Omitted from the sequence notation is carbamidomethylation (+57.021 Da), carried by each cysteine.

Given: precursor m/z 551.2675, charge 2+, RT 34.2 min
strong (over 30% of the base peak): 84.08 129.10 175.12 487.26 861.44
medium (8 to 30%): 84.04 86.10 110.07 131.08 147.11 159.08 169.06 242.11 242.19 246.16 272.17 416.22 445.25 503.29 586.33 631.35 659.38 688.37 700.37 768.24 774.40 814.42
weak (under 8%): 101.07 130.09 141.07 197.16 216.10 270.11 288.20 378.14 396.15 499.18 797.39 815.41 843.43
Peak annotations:
y1+	175.12
y2+	288.20
y4+	503.29
y5+	631.35
y6+	688.37
b4-H2O+	396.15
a1+	84.04
imm(L/I)	86.10
imm(Q)	101.07
Ranking:
1) [-17.0265]-QNSTGQSQIR [99%]
Chemical formula: C43H72N16O18
Theoretical neutral mass: 1100.5210 Da
Precursor mass error: -0.5 ppm
Matched intensity: 21%
Bond coverage: 5 of 9
Source protein: RAS protein activator like 2 (Rasal2, E9PW37)
Location: 1009-1018
Taxon: Mus musculus
Observed mass: 1100.520 Da
Order not fixed by the main ion series: Q1-T4, S7-Q8

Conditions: The sample comes from Mus musculus. Sample conditions: material: whole brain lysate immunoprecipitate; treatment: anti-Gαo IP, GDP; dose: 100 µM nucleotide; extract: gel plug in-gel tryptic digest. Protein digestion was performed with trypsin. Instrument = Q Exactive Plus.